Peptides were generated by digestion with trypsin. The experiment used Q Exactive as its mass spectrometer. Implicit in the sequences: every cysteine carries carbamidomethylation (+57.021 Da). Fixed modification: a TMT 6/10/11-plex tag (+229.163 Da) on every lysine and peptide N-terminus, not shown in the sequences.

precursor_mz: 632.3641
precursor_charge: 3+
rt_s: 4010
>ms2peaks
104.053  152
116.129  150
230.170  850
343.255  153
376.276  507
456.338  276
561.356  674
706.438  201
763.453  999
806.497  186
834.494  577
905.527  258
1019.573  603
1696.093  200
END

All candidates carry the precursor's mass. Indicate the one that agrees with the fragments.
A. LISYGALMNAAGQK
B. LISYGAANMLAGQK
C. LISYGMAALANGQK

Choose B, LISYGAANMLAGQK.

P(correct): 99%
Matched peaks: 376.276 y1 +K, 561.356 y3 +GQ, 343.255 b1 +L, 456.338 b2 +I, 706.438 b4 +SY, 763.453 b5 +G, 834.494 b6 +A, 905.527 b7 +A, 1019.573 b8 +N, 806.497 a6, 104.053 imm. M, 230.170 intact tag